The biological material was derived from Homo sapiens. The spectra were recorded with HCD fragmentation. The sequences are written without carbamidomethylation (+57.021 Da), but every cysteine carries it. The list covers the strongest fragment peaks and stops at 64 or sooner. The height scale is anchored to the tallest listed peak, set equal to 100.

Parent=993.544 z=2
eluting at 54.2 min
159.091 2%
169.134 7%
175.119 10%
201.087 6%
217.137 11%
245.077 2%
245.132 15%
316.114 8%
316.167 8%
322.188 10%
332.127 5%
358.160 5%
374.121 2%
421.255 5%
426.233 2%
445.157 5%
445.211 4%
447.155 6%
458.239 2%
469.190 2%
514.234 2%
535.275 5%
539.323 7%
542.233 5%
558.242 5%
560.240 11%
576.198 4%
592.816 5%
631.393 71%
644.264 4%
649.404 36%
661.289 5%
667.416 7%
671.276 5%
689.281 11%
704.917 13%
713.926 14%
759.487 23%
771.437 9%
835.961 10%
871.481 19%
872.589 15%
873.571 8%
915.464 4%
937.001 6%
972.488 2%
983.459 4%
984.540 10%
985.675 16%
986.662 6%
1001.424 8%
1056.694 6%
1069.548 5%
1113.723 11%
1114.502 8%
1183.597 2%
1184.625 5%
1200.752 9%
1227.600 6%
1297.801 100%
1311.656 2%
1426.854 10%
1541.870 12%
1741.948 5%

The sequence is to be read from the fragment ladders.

Charge 2+ and m/z 993.544 put the neutral mass of the precursor at 1985.073 Da.

Stepping through the y ions from the C-terminus, beginning from water plus a proton (19.018):
y1 175.119: +156.101 = R
y2 322.188: +147.069 = F
y3 421.255: +99.067 = V
y5 631.393: +210.138 = a gap (could be L/I + P, in either order)
y6 759.487: +128.094 = K
y(n) 1056.694: +297.207 = an unresolved gap
y(n) 1113.723: +57.029 = G
y(n) 1200.752: +87.029 = S
y(n) 1297.801: +97.049 = P
y(n) 1426.854: +129.053 = E
y(n) 1541.870: +115.016 = D
y(n) 1741.948: +200.078 = a gap (could be A + E, in either order)
The whole peptide (MH+) lies 244.13 above the last y ion, matching a gap (could be F + P, or L/I + M, in either order)

From a start of one proton (1.007), the b ions read from the N-terminal end:
b2 245.132: +244.125 = a gap (could be F + P, or L/I + M, in either order)
b3 316.167: +71.035 = A
b4 445.211: +129.044 = E
b5 560.240: +115.029 = D
b6 689.281: +129.041 = E
b(n) 1001.424: +312.143 = an unresolved gap
b(n) 1114.502: +113.078 = L/I
b(n) 1227.600: +113.098 = L/I

Between the cleavages of b 1001.424 and y 1056.694, by the precursor mass: 71.03 = A

Putting the steps together: <244.125>AEDEPSGALLK<210.138>VFR. This is not a full sequence. Mass does not tell L from I, so L stands for either.

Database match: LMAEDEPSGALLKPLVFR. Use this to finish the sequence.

244.125: LM, 244.125 by calculation
210.138: PL, 210.137 by calculation
The whole peptide comes to 1985.066 Da, against 1985.073 measured.

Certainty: very high, 99%
Annotation:
| m/z | ion |
|---|---|
| 1297.801 | y12 |
| 631.393 | y5 |
| 649.404 | y12^2 |
| 759.487 | y6 |
| 871.481 | y16^2 |
| 245.132 | b2 |
| 713.926 | y13^2 |
| 704.917 | y13-H2O^2 |
| 1541.870 | y14 |
| 217.137 | a2 |
| 689.281 | b6 |
| 560.240 | b5 |
| 1113.723 | y10 |
| 1426.854 | y13 |
| 835.961 | y15^2 |
| 322.188 | y2 |
| 175.119 | y1 |
| 984.540 | precursor-H2O^2 |
| 771.437 | y14^2 |
| 1200.752 | y11 |
| 1114.502 | b11 |
| 1001.424 | b10 |
| 316.114 | AED internal |
| 316.167 | b3 |
| 539.323 | PSGALL internal |
| 937.001 | y17^2 |
| 1227.600 | b12 |
| 1056.694 | y9 |
| 447.155 | MAED internal |
| 201.087 | AE internal |
| 1741.948 | y16 |
| 421.255 | y3 |
| 542.233 | b5-H2O |
| 671.276 | b6-H2O |
| 445.157 | AEDE internal |
| 332.127 | MAE internal |
| 661.289 | a6 |
| 445.211 | b4 |
| 245.077 | ED internal |
| 374.121 | EDE internal |
| 426.233 | PSGAL internal |